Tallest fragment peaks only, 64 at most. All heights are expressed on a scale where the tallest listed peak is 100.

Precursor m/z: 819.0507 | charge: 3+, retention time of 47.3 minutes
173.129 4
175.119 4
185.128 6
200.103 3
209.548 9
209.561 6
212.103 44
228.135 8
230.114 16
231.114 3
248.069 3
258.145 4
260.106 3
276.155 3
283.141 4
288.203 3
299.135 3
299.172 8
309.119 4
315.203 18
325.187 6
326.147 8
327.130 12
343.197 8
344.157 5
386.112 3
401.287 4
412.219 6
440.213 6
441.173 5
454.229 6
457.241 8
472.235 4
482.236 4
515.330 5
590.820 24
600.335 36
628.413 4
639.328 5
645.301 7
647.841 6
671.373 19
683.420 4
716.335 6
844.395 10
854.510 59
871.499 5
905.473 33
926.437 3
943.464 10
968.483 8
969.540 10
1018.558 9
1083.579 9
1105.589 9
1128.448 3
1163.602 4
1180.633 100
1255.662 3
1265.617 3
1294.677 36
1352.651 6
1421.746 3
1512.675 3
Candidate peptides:
1) FTNPNAAQVC(+57.02)SC(+57.02)SLSFAPNLEK [near certain]
Modifications: carbamidomethylation on C10 and carbamidomethylation on C12 | Chemical formula: C105H163N29O35S2 | Precursor mass error: -0.2 ppm | Backbone bonds with an ion: 12 of 21 | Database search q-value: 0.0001 | Protein: Uncharacterized protein slr1565 (slr1565, P74596) | Species: Synechocystis sp. | Observed mass: 2454.130 Da | Order taken from the database: F1-A6, S15-F16, P18-L20, E21-K22
Annotated peaks: [(276.155, "y2"), (600.335, "y5"), (671.373, "y6"), (905.473, "y8"), (1018.558, "y9"), (1105.589, "y10"), (1265.617, "y11"), (1352.651, "y12"), (1512.675, "y13"), (645.301, "b6"), (716.335, "b7"), (844.395, "b8"), (943.464, "b9"), (258.145, "y2-H2O"), (231.114, "b2-H2O"), (926.437, "b9-NH3"), (283.141, "int PNA"), (299.172, "int AQV"), (325.187, "int PNL"), (326.147, "int NPN"), (454.229, "int PNLE"), (482.236, "int PNAAQ")]

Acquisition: The specimen is from Synechocystis sp. PCC 6803 substr. GT-I. Enzyme used for proteolysis: trypsin. Setup: Q Exactive HF, HCD.